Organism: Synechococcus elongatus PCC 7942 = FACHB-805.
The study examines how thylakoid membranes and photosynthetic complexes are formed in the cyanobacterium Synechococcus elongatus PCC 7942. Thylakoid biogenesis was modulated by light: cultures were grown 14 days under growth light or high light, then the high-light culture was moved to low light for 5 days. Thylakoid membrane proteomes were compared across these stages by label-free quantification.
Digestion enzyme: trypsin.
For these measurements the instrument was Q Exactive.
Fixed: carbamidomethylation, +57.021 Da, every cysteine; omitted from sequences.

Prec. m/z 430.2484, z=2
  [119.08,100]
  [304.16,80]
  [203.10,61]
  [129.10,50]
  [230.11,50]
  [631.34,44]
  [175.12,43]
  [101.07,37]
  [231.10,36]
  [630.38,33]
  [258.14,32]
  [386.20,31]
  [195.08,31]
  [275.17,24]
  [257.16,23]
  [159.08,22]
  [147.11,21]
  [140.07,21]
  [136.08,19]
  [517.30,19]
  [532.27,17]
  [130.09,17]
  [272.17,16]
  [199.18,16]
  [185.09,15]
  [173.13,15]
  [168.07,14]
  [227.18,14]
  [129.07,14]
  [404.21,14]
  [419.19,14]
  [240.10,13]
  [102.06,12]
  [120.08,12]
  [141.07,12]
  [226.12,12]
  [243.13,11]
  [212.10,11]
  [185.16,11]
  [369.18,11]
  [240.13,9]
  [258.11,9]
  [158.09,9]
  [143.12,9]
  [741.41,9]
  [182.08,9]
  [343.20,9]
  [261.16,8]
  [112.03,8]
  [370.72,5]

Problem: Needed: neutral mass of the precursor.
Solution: The m/z less the proton mass (1.00728), all multiplied by 2, is 858.482 Da.

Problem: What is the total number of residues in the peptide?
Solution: It contains 7 residues.

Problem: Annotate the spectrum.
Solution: 147.11 = y1 +K, 275.17 = y2 +Q, 404.21 = y3 +E, 517.30 = y4 +L, 630.38 = y5 +L, 230.11 = b2 +TQ, 343.20 = b3 +L, 129.10 = y1-H2O, 130.09 = y1-NH3, 257.16 = y2-H2O, 258.14 = y2-NH3, 386.20 = y3-H2O, 741.41 = y6-NH3, 370.72 = y6-H2O++, 212.10 = b2-H2O, 101.07 = imm. Q, 102.06 = imm. E

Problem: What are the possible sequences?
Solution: TQLLEQK
Estimated confidence: confident

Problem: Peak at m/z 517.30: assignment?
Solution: m/z 517.30 is labelled y4, which refers to the last 4 residues (LEQK), charge 1+.

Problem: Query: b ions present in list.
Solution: b2 and b3.

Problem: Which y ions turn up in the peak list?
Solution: y1, y2, y3, y4 and y5.